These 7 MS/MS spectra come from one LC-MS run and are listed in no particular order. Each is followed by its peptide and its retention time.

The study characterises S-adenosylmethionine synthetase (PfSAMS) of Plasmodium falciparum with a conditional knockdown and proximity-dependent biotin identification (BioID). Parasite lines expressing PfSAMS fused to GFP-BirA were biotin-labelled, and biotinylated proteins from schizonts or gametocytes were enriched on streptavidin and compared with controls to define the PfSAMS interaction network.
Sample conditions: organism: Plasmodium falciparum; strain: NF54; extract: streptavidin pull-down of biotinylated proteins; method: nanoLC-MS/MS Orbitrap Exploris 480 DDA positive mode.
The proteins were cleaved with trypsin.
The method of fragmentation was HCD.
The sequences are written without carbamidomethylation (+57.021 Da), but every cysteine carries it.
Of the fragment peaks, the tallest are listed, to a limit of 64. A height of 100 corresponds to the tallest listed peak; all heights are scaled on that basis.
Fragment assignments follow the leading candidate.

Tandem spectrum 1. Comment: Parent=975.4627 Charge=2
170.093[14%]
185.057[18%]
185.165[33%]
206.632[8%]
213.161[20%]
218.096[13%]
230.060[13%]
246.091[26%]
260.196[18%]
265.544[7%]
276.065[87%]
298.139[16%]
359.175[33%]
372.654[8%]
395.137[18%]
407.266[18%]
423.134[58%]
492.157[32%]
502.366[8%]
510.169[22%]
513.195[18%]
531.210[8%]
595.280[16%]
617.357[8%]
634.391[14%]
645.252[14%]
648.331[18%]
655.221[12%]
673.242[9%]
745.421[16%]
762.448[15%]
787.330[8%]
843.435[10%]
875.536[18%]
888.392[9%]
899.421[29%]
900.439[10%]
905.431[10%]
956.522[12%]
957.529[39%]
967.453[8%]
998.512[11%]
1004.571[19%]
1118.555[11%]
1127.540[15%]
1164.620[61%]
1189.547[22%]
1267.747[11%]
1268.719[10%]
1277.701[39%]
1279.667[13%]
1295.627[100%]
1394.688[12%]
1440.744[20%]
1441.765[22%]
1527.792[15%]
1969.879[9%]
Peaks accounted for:
260.196: y2 +IK
407.266: y3 +F
634.391: y5 +NL
762.448: y6 +Q
875.536: y7 +I
1004.571: y8 +E
1164.620: y9 +C
1277.701: y10 +I
1440.744: y11 +Y
1527.792: y12 +S
276.065: b2 +CD
423.134: b3 +F
510.169: b4 +S
617.357: y5-NH3
745.421: y6-NH3
492.157: b4-H2O
655.221: b5-H2O
395.137: a3
513.195: DFSY internal
Candidate: CDFSYICEIQNLFIK
Estimated confidence: almost certain, 99%
RT: 46.1 min

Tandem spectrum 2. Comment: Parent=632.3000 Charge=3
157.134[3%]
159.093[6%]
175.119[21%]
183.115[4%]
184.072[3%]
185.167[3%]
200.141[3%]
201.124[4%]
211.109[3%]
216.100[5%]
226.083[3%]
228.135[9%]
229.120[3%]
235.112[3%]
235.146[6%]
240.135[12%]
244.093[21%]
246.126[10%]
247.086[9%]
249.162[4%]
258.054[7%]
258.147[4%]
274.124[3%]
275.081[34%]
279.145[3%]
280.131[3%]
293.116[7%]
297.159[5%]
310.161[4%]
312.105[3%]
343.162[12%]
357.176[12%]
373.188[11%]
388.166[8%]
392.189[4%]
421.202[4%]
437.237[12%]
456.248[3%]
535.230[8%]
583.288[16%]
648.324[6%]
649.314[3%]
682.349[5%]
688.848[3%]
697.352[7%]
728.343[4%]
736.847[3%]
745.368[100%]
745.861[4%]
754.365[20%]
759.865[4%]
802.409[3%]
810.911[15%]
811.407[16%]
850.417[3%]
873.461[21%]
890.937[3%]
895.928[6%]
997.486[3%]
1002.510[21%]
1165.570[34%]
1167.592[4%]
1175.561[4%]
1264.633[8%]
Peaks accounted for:
175.119: y1 +R
535.230: y4 +NMD
745.368: y6 +PL
373.188: y6^2
873.461: y7 +K
437.237: y7^2
1002.510: y8 +E
1165.570: y9 +Y
583.288: y9^2
1264.633: y10 +V
697.352: y11^2 +E
754.365: y12^2 +N
810.911: y13^2 +L
275.081: b2 +NC
388.166: b3 +L
728.343: y6-NH3
745.861: y12-NH3^2
258.054: b2-NH3
247.086: a2
200.141: LN-CO internal
201.124: EV-CO internal
211.109: EV-H2O internal
216.100: NE-CO internal
226.083: NE-H2O internal
228.135: LN internal
229.120: EV internal
240.135: EK-H2O internal
244.093: NE internal
246.126: CL-CO internal
258.147: EK internal
274.124: CL internal
293.116: YE internal
343.162: NEV internal
357.176: LNE internal
456.248: LNEV internal
811.407: y13^2 13C
Candidate: NCLNEVYEKPLNMDR
Estimated confidence: almost certain, 99%
RT: 25.9 min

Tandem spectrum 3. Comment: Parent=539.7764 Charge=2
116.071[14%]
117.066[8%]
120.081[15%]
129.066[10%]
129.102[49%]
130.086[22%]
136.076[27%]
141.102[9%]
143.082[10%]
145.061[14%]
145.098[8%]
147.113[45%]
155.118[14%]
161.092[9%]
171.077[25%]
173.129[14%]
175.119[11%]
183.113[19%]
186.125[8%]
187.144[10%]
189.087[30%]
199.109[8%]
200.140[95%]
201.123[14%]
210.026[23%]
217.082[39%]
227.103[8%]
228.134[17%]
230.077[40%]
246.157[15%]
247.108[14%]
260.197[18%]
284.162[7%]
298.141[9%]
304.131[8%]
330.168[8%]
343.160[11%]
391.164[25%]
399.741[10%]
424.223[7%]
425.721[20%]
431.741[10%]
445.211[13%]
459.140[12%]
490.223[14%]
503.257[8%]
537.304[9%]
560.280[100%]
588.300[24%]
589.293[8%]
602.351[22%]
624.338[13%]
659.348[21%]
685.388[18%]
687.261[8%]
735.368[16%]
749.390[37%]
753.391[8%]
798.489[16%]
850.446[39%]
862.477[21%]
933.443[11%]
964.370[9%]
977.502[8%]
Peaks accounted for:
147.113: y1 +K
260.197: y2 +I
602.351: y5 +ENV
749.390: y6 +M[Oxidation]
862.477: y7 +L
431.741: y7^2
977.502: y8 +D
217.082: b2 +TD
330.168: b3 +L
129.102: y1-H2O
130.086: y1-NH3
685.388: y6-CH4SO
399.741: y7-CH4SO^2
189.087: a2
Candidate: TDLM[Oxidation]ENVIK
Estimated confidence: almost certain, 99%
RT: 22.9 min

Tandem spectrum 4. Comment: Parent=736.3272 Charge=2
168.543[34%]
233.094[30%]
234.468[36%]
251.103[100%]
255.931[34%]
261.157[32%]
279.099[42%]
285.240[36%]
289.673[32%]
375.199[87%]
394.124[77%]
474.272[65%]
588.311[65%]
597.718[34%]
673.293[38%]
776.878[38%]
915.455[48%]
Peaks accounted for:
261.157: y2 +NK
375.199: y3 +N
474.272: y4 +V
588.311: y5 +N
915.455: y8 +NNV
279.099: b2 +YD
394.124: b3 +D
251.103: a2
Candidate: YDDYNNVNVNNK
Estimated confidence: almost certain, 99%
RT: 17.4 min

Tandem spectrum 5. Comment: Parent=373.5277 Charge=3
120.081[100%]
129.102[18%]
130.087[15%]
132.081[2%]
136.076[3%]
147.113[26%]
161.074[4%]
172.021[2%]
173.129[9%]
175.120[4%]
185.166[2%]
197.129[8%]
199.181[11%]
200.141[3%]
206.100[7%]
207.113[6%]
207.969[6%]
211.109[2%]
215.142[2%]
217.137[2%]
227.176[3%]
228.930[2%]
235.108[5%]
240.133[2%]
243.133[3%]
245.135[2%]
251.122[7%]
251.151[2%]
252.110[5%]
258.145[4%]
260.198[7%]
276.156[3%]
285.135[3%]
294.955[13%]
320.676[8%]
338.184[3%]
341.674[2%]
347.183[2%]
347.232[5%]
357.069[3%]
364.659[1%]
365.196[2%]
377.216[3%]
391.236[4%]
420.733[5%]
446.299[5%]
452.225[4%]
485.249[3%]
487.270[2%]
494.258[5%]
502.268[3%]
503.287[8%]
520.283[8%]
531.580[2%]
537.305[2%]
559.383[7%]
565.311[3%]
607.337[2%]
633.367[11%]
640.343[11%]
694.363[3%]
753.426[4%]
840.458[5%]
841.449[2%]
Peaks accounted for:
147.113: y1 +K
276.156: y2 +E
503.287: y4 +NL
640.343: y5 +H
320.676: y5^2
753.426: y6 +L
377.216: y6^2
840.458: y7 +S
420.733: y7^2
129.102: y1-H2O
130.087: y1-NH3
258.145: y2-H2O
251.122: a2
207.113: FS-CO internal
235.108: FS internal
243.133: LE internal
251.151: LH internal
252.110: HN internal
338.184: SLH internal
365.196: LHN internal
452.225: SLHN internal
485.249: FSLH internal
120.081: imm F
Candidate: MFSLHNLEK
Estimated confidence: almost certain, 99%
RT: 26.3 min

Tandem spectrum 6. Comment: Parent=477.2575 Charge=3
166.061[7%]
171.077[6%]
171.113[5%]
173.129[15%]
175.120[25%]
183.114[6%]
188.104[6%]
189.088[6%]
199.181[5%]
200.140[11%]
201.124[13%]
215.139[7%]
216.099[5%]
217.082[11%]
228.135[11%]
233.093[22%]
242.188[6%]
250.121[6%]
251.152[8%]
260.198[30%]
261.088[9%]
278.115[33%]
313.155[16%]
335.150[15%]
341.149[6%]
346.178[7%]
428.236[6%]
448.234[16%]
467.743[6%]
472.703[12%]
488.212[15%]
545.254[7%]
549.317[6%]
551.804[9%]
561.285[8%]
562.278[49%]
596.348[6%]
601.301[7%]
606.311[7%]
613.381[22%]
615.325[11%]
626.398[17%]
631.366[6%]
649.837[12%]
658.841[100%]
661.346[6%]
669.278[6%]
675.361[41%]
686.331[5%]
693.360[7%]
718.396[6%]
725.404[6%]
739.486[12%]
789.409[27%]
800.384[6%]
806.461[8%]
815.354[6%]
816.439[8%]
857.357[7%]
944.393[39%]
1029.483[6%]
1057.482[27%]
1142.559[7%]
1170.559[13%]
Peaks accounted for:
260.198: y2 +IK
631.366: y5 +EEI
615.325: y10^2
658.841: y11^2 +S
201.124: b2 +IS
601.301: b5 +ERD
1057.482: b9
1170.559: b10 +I
242.188: y2-H2O
606.311: y10-H2O^2
649.837: y11-H2O^2
183.114: b2-H2O
173.129: a2
1029.483: a9
488.212: SERD internal
Candidate: ISERDPTEEIIK
Estimated confidence: almost certain, 99%
Looks chimeric with: YNINICR, charge 2, m/z 476.74; its peaks: y1 175.120, b2 278.115, y2 335.150, y3 448.234, y4 562.278, y5 675.361, y6 789.409
RT: 22.3 min

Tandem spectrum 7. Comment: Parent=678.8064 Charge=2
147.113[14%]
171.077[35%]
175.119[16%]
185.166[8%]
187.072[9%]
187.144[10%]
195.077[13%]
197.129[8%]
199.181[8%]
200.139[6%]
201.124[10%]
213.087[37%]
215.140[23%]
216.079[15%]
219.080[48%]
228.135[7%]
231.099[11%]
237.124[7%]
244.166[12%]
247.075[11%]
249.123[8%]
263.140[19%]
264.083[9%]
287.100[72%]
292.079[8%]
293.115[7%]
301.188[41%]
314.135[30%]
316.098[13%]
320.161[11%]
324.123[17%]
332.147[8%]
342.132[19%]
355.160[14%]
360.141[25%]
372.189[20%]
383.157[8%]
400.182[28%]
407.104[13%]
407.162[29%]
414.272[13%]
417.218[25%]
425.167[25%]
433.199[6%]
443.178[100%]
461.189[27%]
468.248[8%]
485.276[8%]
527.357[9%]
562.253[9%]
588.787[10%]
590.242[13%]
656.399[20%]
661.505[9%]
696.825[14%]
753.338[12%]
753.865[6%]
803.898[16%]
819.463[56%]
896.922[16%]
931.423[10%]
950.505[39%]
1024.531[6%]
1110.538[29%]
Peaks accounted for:
147.113: y1 +K
244.166: y2 +P
301.188: y3 +G
414.272: y4 +I
527.357: y5 +L
656.399: y6 +E
819.463: y7 +Y
950.505: y8 +M
1110.538: y9 +C
247.075: b2 +DM
407.104: b3 +C
219.080: a2
Candidate: DMCMYELIGPK
Estimated confidence: almost certain, 99%
RT: 33.7 min